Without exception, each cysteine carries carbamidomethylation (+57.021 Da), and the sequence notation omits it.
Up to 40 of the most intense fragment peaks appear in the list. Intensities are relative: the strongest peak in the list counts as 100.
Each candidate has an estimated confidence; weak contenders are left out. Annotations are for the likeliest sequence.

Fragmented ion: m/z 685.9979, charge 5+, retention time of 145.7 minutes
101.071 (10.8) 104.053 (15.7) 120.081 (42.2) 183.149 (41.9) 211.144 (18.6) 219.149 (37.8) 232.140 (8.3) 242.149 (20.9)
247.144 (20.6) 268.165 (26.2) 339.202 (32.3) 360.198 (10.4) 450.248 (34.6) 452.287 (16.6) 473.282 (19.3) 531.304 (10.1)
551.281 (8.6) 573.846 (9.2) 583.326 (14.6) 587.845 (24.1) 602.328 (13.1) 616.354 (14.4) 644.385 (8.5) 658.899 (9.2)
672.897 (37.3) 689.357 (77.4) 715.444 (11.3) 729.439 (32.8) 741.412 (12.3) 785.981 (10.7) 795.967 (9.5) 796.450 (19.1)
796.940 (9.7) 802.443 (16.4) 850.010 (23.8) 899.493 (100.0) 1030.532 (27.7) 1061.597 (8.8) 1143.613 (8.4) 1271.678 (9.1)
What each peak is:
y2	232.140
y3	360.198
y4	473.282
y5	602.328
y6	689.357
y7	802.443
y8	899.493
y8^2	450.248
y9	1030.532
y10	1143.613
y12	1271.678
y14^2	741.412
b2	247.144
b15^2	795.967
a2	219.149
internal PL-CO	183.149
internal PL	211.144
internal IQ	242.149
internal PLG	268.165
internal IQP	339.202
internal LIQP	452.287
internal PPNLE	551.281
internal PLGAIM	583.326
imm(Q)	101.071
imm(M)	104.053
imm(F)	120.081
Best match: VFPPNLEKPTLAIIGLIQPLGAIMPISELQGR, 90%
PTMs: none
Molecular formula: C159H265N39O42S
Error: +0.3 ppm
Intensity explained: 74%
Bonds covered: 13 of 31
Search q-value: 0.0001
Neutral mass: 3424.953 Da
Residues whose order the peaks leave open: V1-F2, P3-G15, L16-Q18, P19-L20, G21-A22, G31-R32

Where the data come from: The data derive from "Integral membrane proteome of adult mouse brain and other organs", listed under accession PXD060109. Sample from Mus musculus. Conditions of this sample: genotype: wild type; material: intestine; extract: integral membrane fraction (carbonate-extracted); time: adult. Protein digestion was performed with trypsin.